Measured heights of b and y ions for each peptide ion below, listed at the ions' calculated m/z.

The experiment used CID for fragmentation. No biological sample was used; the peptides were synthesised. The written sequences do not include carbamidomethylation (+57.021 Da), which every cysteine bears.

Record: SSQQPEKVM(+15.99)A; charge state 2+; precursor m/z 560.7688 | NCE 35
884.447/237[b(8)] 818.408/105[y(7)] 785.379/53[b(7)]
690.349/999[y(6)] 657.284/53[b(6)] 528.241/421[b(5)]
517.253/105[y(9)^2] 516.245/289[b(9)^2] 473.737/184[y(8)^2]
464.254/158[y(4)] 431.188/368[b(4)] 345.678/53[y(6)^2]
336.159/79[y(3)] 303.130/53[b(3)] 237.090/131[y(2)]

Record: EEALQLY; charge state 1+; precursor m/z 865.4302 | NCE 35
684.356/999[b(6)] 607.345/40[y(5)] 571.272/300[b(5)]
536.308/80[y(4)] 443.214/80[b(4)] 423.224/100[y(3)]
330.130/60[b(3)]

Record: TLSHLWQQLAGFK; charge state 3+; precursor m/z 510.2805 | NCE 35
994.510/20[b(8)] 977.520/10[y(8)] 866.452/20[b(7)]
791.441/40[y(7)] 738.393/60[b(6)] 714.393/60[y(12)^2]
691.864/20[b(12)^2] 663.382/170[y(6)] 657.851/999[y(11)^2]
618.330/30[b(11)^2] 614.335/20[y(10)^2] 589.819/30[b(10)^2]
554.301/130[b(9)^2] 552.314/20[b(5)] 545.806/80[y(9)^2]
535.324/140[y(5)] 497.759/80[b(8)^2] 489.264/160[y(8)^2]
439.230/60[b(4)] 433.730/80[b(7)^2] 422.240/210[y(4)]
396.224/50[y(7)^2] 369.700/40[b(6)^2] 351.203/70[y(3)]
332.195/20[y(6)^2] 215.139/80[b(2)] 147.113/30[y(1)]

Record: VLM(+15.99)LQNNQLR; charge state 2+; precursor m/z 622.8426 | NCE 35
1070.566/140[b(9)] 1032.526/210[y(8)] 957.482/90[b(8)]
885.490/729[y(7)] 829.424/50[b(7)] 772.406/559[y(6)]
715.381/100[b(6)] 644.347/619[y(5)] 601.338/230[b(5)]
573.308/270[y(9)^2] 530.305/220[y(4)] 516.766/999[y(8)^2]
473.279/140[b(4)] 416.262/120[y(3)] 360.195/320[b(3)]
288.203/140[y(2)] 213.160/40[b(2)] 175.119/10[y(1)]

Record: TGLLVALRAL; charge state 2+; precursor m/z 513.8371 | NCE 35
895.572/290[b(9)] 868.598/20[y(8)] 824.535/509[b(8)]
755.514/330[y(7)] 668.434/220[b(7)] 642.430/839[y(6)]
555.350/220[b(6)] 543.361/999[y(5)] 484.313/659[b(5)]
472.324/390[y(4)] 463.313/20[y(9)^2] 448.290/659[b(9)^2]
434.803/150[y(8)^2] 412.771/330[b(8)^2] 385.245/390[b(4)]
378.261/20[y(7)^2] 359.240/350[y(3)] 272.160/260[b(3)]
203.139/170[y(2)] 159.076/20[b(2)]

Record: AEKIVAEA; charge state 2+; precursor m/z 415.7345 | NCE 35
759.425/30[y(7)] 741.414/529[b(7)] 630.382/480[y(6)]
612.372/390[b(6)] 541.334/609[b(5)] 502.287/100[y(5)]
442.266/100[b(4)] 389.203/110[y(4)] 380.216/20[y(7)^2]
371.211/999[b(7)^2] 329.182/50[b(3)] 306.689/30[b(6)^2]
290.135/380[y(3)] 219.098/100[y(2)] 201.087/619[b(2)]

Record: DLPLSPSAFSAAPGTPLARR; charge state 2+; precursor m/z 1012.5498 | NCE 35
1849.981/20[b(19)] 955.036/999[y(19)^2] 938.553/20[y(9)]
898.494/100[y(18)^2] 867.516/20[y(8)] 849.968/10[y(17)^2]
793.426/20[y(16)^2] 749.910/30[y(15)^2]